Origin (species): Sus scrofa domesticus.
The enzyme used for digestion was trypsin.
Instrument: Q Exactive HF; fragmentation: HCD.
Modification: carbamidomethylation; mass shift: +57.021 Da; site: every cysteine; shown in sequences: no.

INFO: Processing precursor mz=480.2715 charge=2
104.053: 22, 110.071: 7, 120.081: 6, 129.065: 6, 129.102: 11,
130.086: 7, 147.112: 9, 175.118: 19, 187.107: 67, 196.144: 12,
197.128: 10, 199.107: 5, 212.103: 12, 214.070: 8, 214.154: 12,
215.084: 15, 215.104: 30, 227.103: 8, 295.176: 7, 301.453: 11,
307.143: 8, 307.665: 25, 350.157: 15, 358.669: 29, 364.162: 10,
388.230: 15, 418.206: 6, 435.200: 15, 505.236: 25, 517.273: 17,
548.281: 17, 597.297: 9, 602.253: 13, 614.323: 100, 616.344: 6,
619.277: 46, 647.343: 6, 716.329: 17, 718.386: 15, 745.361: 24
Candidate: QIAVLAGCK
P(correct): 90%
Formula: C41H74N12O12S
Precursor error: +1.5 ppm
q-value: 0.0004
Precursor neutral mass: 958.528 Da
Fragment annotation: 129.102 (y(1)-18) | 130.086 (y(1)-17) | 147.112 (y(1)) | 214.154 (a(2)) | 295.176 (b(3)-18) | 307.143 (y(2)) | 364.162 (y(3)) | 435.200 (y(4)) | 548.281 (y(5)) | 647.343 (y(6)) | 718.386 (y(7))
Likely co-fragmented peptide: DVMPEVNR (2+, m/z 480.23): 175.118 (y(1)) | 388.230 (y(3)) | 517.273 (y(4)) | 614.323 (y(5)) | 745.361 (y(6))